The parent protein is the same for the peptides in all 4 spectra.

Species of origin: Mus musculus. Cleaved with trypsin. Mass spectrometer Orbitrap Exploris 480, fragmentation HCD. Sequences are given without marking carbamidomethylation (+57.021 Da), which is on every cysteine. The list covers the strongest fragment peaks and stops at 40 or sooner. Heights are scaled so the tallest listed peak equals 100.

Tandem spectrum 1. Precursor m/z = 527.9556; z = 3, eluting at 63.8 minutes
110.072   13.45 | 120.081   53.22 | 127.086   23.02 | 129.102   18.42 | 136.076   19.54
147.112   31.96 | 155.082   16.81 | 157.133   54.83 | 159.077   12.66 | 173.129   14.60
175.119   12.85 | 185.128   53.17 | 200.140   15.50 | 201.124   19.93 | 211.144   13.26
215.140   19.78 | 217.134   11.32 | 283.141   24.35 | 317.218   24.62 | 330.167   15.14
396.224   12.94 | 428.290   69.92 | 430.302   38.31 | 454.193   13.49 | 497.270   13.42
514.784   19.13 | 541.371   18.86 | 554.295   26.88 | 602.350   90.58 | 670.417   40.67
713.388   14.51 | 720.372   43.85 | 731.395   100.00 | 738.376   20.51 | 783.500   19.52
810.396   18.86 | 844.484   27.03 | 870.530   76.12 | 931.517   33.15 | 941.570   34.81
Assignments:
147.112: y1 +K
317.218: y3 +GL
430.302: y4 +L
602.350: y6 +GD
731.395: y7 +E
844.484: y8 +L
931.517: y9 +S
514.784: y10++ +P
155.082: b2 +GP
283.141: b3 +Q
396.224: b4 +I
497.270: b5 +T
554.295: b6 +G
738.376: b8 +PS
129.102: y1-H2O
713.388: y7-H2O
720.372: b8-H2O
127.086: a2
159.077: internal-TG
173.129: internal-SL-CO
201.124: internal-SL
215.140: internal-IT
330.167: internal-SLE
Candidates: {"GPQITGPSLEGDLGLK": 0.99}
Likely also present: IASLEIPLAK, 2+, precursor 527.83. Ions: b2 185.128, y5 541.371, y6 670.417, y7 783.500, y8 870.530, y9 941.570

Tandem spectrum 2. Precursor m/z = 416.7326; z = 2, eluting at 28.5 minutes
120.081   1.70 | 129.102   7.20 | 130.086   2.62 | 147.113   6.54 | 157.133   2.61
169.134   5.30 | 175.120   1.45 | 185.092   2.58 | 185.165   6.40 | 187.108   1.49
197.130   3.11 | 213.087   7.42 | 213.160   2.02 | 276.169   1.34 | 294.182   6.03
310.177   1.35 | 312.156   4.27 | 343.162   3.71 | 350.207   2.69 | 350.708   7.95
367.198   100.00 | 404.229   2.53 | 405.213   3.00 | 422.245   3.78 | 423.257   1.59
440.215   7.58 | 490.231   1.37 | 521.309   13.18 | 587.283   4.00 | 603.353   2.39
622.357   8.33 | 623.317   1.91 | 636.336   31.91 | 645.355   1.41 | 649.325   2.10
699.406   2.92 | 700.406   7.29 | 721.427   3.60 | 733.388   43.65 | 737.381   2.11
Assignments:
147.113: y1 +K
294.182: y2 +F
422.245: y3 +Q
521.309: y4 +V
636.336: y5 +D
733.388: y6 +P
367.198: y6++
197.130: b2 +VP
312.156: b3 +D
129.102: y1-H2O
130.086: y1-NH3
276.169: y2-H2O
404.229: y3-H2O
405.213: y3-NH3
169.134: a2
185.092: internal-PD-CO
213.087: internal-PD
343.162: internal-DVQ
440.215: internal-PDVQ
490.231: internal-DVQF
587.283: internal-PDVQF
120.081: immonium F
Candidates: {"VPDVQFK": 0.99}

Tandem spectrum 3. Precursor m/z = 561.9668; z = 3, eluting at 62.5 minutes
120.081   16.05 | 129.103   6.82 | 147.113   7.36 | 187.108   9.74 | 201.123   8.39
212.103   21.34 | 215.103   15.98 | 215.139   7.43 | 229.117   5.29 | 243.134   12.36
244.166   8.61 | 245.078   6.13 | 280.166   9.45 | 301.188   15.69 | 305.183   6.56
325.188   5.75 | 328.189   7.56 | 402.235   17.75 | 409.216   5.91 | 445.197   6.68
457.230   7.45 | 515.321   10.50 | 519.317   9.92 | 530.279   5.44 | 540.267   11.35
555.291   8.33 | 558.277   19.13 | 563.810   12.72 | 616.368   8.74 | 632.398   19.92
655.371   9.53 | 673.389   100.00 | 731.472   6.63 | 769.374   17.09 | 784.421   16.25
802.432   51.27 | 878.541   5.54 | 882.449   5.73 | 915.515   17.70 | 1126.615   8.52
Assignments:
147.113: y1 +K
244.166: y2 +P
301.188: y3 +G
402.235: y4 +T
515.321: y5 +L
616.368: y6 +T
673.389: y7 +G
802.432: y8 +E
915.515: y9 +L
1126.615: y11 +PN
563.810: y11++
215.103: b2 +VD
328.189: b3 +I
457.230: b4 +E
558.277: b5 +T
769.374: b7 +PN
129.103: y1-H2O
784.421: y8-H2O
555.291: y11-NH3++
540.267: b5-H2O
187.108: a2
530.279: a5
201.123: internal-DI-CO
212.103: internal-PN
215.139: internal-TL
229.117: internal-DI
243.134: internal-IE
325.188: internal-PNL
Candidates: {"VDIETPNLEGTLTGPK": 0.99}

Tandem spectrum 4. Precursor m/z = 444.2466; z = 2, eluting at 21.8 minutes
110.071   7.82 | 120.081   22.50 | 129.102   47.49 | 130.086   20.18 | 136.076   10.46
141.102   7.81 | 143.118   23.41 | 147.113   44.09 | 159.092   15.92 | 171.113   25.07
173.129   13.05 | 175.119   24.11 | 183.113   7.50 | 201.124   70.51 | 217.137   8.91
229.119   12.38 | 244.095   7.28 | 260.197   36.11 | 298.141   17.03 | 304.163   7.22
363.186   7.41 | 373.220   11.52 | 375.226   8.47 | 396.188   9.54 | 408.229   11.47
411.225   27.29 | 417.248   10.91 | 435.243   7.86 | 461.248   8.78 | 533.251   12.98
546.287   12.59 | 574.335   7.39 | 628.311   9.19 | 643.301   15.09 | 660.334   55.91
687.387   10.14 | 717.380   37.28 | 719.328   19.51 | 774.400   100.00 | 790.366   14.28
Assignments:
147.113: y1 +K
260.197: y2 +L
375.226: y3 +D
717.380: y7
774.400: y8 +G
171.113: b2 +LG
129.102: y1-H2O
130.086: y1-NH3
396.188: b5-H2O
143.118: a2
435.243: parent-H2O++
244.095: internal-GGE
Candidates: {"LGGGEVDLK": 0.99}

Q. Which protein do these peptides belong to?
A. AHNAK nucleoprotein (Ahnak, E9Q616).